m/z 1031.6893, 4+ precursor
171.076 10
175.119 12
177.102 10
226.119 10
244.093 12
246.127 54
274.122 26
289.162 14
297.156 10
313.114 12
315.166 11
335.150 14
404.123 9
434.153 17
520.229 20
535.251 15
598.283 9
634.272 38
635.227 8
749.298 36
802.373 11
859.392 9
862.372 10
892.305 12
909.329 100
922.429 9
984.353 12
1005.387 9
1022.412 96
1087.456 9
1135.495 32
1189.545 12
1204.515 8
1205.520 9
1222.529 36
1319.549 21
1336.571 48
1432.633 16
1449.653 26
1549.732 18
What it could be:
1) C[Carbamidomethyl]IC[Carbamidomethyl]NSGYEVDSTGKNC[Carbamidomethyl]VDINEC[Carbamidomethyl]VLNSLLC[Carbamidomethyl]DNGQC[Carbamidomethyl]R 0.90
PTMs: carbamidomethylation on C1, carbamidomethylation on C3, carbamidomethylation on C16, carbamidomethylation on C22, carbamidomethylation on C29 and carbamidomethylation on C34
Elemental formula: C162H263N51O63S6
Precursor mass error: +0.3 ppm
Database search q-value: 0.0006
Source protein: Fibrillin-1 (FBN1, P35555)
Measured neutral mass: 4122.728 Da
Order taken from the database: C1-I2, N4-S5, G6-E8, V9-V23, G32-Q33
Interpreted peaks: [(175.119, "y1+"), (335.150, "y2+"), (520.229, "y4+"), (634.272, "y5+"), (749.298, "y6+"), (909.329, "y7+"), (1022.412, "y8+"), (1135.495, "y9+"), (1222.529, "y10+"), (1336.571, "y11+"), (1449.653, "y12+"), (274.122, "b2+"), (434.153, "b3+"), (635.227, "b5+"), (984.353, "b8+"), (892.305, "y7-NH3+"), (1005.387, "y8-NH3+"), (1204.515, "y10-H2O+"), (1319.549, "y11-NH3+"), (1432.633, "y12-NH3+"), (246.127, "a2+"), (244.093, "int. NE"), (297.156, "int. LNS-H2O"), (315.166, "int. LNS"), (404.123, "int. NEC[Carbamidomethyl]"), (1205.520, "y10-H2O+ isotope")]

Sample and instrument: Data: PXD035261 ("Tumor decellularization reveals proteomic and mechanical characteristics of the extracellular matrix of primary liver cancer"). Species: Homo sapiens. Peptides were generated by digestion with trypsin. Instrument: Orbitrap Fusion Lumos (fragmentation by HCD).